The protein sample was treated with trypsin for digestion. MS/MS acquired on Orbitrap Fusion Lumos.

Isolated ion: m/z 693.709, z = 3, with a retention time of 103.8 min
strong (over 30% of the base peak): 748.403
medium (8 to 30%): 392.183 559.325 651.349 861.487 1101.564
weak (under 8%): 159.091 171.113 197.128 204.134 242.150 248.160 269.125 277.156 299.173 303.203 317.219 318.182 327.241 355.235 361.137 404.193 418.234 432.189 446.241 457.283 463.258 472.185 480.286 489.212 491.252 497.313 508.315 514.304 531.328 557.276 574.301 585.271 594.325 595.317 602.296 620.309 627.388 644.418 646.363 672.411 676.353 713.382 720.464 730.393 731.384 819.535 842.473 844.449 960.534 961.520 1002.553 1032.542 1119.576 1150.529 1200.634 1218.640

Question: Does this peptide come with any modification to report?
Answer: No modifications to list.

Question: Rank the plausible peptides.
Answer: LGALGFISTGDSVIPGNYGLK [0.99]

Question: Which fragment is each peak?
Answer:
748.403  y(7)
861.487  y(8)
651.349  y(6)
1101.564  b(12)-H2O
559.325  b(6)
672.411  b(7)
531.328  a(6)
1032.542  b(11)
1119.576  b(12)
602.296  internal-PGNYGL
171.113  b(2)
480.286  y(4)
242.150  b(3)
269.125  internal-PGN
1200.634  b(13)-H2O
317.219  y(3)
644.418  a(7)
432.189  internal-PGNY
594.325  y(5)
463.258  y(4)-NH3
731.384  y(7)-NH3
489.212  internal-PGNYG
842.473  b(9)-H2O
318.182  internal-LGF
327.241  a(4)
361.137  internal-STGD
355.235  b(4)
299.173  internal-GALG
1218.640  b(13)
844.449  y(8)-NH3